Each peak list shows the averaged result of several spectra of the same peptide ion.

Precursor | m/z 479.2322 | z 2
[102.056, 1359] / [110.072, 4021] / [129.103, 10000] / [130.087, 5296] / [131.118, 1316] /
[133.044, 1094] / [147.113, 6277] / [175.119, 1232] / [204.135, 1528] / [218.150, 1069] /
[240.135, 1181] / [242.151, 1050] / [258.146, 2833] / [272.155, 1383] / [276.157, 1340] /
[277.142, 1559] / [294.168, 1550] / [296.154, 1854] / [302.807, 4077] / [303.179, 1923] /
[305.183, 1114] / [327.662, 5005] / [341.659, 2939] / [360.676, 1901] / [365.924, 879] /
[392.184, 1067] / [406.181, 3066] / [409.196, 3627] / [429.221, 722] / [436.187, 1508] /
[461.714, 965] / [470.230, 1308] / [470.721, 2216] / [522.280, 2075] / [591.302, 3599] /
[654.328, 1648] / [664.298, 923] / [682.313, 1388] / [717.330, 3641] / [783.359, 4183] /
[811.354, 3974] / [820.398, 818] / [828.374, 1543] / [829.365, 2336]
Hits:
1) HRDIC[Carbamidomethyl]EK, 0.99
PTMs: carbamidomethylation on C5
Elemental formula: C38H64N14O13S
Backbone bonds with an ion: 6 of 6
Taxon: Escherichia coli
Order taken from the database: none
Ions assigned:
[102.056, 1359] immonium E / [110.072, 4021] immonium H / [129.103, 10000] y1-H2O / [130.087, 5296] y1-NH3 / [131.118, 1316] ? /
[133.044, 1094] immonium C(cam) / [147.113, 6277] y1 / [175.119, 1232] ? / [204.135, 1528] ? / [218.150, 1069] ? /
[240.135, 1181] ? / [242.151, 1050] ? / [258.146, 2833] y2-H2O / [272.155, 1383] ? / [276.157, 1340] y2 /
[277.142, 1559] b2-NH3 / [294.168, 1550] b2 / [296.154, 1854] ? / [302.807, 4077] ? / [303.179, 1923] ? /
[305.183, 1114] ? / [327.662, 5005] ? / [341.659, 2939] b5²⁺ / [360.676, 1901] ? / [365.924, 879] ? /
[392.184, 1067] ? / [406.181, 3066] b6²⁺ / [409.196, 3627] b3 / [429.221, 722] ? / [436.187, 1508] y3 /
[461.714, 965] ? / [470.230, 1308] precursor-H2O²⁺ / [470.721, 2216] precursor-NH3²⁺ / [522.280, 2075] b4 / [591.302, 3599] ? /
[654.328, 1648] ? / [664.298, 923] y5 / [682.313, 1388] b5 / [717.330, 3641] ? / [783.359, 4183] a6 /
[811.354, 3974] b6 / [820.398, 818] y6 / [828.374, 1543] ? / [829.365, 2336] ?

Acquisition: Sampled organism(s): Escherichia coli. Fragment ions were generated by HCD.